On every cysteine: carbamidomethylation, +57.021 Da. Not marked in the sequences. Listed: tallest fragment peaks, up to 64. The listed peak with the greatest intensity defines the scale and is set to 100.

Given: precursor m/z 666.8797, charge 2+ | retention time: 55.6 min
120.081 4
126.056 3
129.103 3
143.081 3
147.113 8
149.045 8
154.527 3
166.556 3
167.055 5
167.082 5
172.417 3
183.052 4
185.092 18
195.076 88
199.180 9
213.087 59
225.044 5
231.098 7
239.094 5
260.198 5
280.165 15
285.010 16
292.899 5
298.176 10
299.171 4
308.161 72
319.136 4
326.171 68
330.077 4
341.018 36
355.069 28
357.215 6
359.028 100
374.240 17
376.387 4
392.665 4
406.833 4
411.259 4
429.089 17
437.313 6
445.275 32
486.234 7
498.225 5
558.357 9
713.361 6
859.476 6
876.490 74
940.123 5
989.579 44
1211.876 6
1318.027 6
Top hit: [Acetyl]-STIIGNFIANLK, secure, 99%
Mods: acetylation on the N-terminus | Molecular formula: C61H101N15O18 | Theoretical neutral mass: 1331.7449 Da | Precursor mass error: -0.0 ppm | Protein's organism: Homo sapiens | Neutral mass: 1331.745 Da | Order not fixed by the main ion series: S1-T2, G5-F7
Ions assigned:
| m/z | ion |
|---|---|
| 120.081 | F immonium |
| 129.103 | y1-H2O |
| 147.113 | y1 |
| 213.087 | b2-H2O |
| 231.098 | b2 |
| 260.198 | y2 |
| 299.171 | int(IAN) |
| 326.171 | b3-H2O |
| 357.215 | y3-NH3 |
| 374.240 | y3 |
| 445.275 | y4 |
| 558.357 | y5 |
| 859.476 | y8-NH3 |
| 876.490 | y8 |
| 989.579 | y9 |

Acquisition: Source organism: Homo sapiens. Proteins were proteolysed with trypsin. For these spectra the fragmentation method was HCD.